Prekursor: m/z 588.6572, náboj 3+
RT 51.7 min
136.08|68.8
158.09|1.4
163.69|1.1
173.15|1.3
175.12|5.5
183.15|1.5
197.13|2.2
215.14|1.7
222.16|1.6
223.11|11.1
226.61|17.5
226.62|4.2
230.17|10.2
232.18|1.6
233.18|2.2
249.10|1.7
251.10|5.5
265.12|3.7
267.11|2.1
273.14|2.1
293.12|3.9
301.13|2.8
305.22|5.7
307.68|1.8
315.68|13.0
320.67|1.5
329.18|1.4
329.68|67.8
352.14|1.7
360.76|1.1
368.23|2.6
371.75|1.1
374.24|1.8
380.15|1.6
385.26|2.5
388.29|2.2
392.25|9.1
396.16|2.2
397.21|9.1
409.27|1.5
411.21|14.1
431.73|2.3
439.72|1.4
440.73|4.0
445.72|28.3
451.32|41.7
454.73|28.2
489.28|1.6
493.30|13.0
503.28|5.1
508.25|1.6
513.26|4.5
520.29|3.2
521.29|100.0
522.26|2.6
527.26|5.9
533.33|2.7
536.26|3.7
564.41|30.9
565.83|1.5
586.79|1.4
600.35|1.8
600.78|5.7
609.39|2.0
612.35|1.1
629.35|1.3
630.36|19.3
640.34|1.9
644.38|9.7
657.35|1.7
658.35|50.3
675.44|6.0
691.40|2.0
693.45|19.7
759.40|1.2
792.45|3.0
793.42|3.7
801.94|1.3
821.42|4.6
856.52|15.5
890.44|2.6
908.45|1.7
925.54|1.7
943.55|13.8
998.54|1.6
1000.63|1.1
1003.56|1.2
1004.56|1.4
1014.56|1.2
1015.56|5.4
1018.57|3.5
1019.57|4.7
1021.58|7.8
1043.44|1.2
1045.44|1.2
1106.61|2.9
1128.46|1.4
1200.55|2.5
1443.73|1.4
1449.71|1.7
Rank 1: (tmtpro)-SEHYSYELK(tmtpro) (prob. 0.99)
Chemical formula: C68[13C]14H124N14[15N]4O24 | Monoisotopic mass: 1762.9387 Da | Explained intensity: 77% | Source protein: Beta-hexosaminidase subunit beta (Hexb, P20060) | Observed mass: 1762.950 Da | Residues whose order the peaks leave open: none
Assignments:
m/z 521.29: b2+
m/z 136.08: Imm-Y
m/z 329.68: b3++
m/z 658.35: b3+
m/z 451.32: y1+
m/z 564.41: y2+
m/z 445.72: b5-H2O++
m/z 454.73: b5++
m/z 693.45: y3+
m/z 630.36: a3+
m/z 856.52: y4+
m/z 411.21: b4++
m/z 943.55: y5+
m/z 493.30: a2+
m/z 223.11: int. YS-CO
m/z 392.25: b1+
m/z 675.44: y3-H2O+
m/z 527.26: b6-H2O++
m/z 305.22: cleaved tag
m/z 600.78: b7++
m/z 251.10: int. YS
m/z 503.28: b2-H2O+
m/z 821.42: b4+
m/z 293.12: int. YE
m/z 265.12: int. YE-CO
m/z 536.26: b6++
m/z 793.42: a4+
m/z 1106.61: y6+
m/z 301.13: int. HY
m/z 890.44: b5-H2O+
m/z 1200.55: b7+
m/z 267.11: int. EH
m/z 273.14: int. HY-CO
m/z 640.34: b3-H2O+
m/z 249.10: int. EH-H2O
m/z 925.54: y5-H2O+
m/z 908.45: b5+
m/z 380.15: int. SYE
m/z 320.67: b3-H2O++

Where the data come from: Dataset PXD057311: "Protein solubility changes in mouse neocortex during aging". Sampled organism(s): Mus musculus. Sample conditions: run type: fraction series; material: neocortex; fraction: basic pH fraction 64. Protease used: trypsin. Instrument: Orbitrap Exploris 480, HCD.